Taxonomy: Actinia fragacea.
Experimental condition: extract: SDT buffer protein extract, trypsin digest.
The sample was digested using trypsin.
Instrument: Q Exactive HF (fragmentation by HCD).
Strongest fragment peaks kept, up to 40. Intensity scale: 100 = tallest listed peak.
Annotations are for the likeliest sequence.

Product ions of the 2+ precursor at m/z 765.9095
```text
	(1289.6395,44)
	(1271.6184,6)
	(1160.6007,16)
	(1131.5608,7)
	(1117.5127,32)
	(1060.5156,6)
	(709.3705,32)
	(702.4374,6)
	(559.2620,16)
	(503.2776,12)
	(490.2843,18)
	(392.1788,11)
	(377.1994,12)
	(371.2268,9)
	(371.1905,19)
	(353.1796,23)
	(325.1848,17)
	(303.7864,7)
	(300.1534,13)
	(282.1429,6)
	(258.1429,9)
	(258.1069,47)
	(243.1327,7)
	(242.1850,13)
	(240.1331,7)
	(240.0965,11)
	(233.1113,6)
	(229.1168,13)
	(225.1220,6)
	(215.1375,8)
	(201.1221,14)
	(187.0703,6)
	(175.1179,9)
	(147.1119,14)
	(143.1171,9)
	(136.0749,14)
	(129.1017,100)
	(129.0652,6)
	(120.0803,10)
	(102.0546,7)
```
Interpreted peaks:
- y1, 147.1119
- y3, 377.1994
- y4, 490.2843
- y6, 702.4374
- y10, 1160.6007
- y11, 1289.6395
- y12 2+, 709.3705
- b2, 242.1850
- b3, 371.2268
- y1-H2O, 129.1017
- y2-H2O, 258.1429
- y11-H2O, 1271.6184
- Imm-E, 102.0546
Best match: IKEEDDVLVLTEK (strong)
Calculated monoisotopic mass: 1529.8189 Da; Mass error: -9.4 ppm; Share of listed intensity explained: 46%; Cleavages seen: 7 of 12; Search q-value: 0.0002; Cleavage: one end was not made by the enzyme; Order not shown by the fragments: E4-V7, L8-V9, T11-E12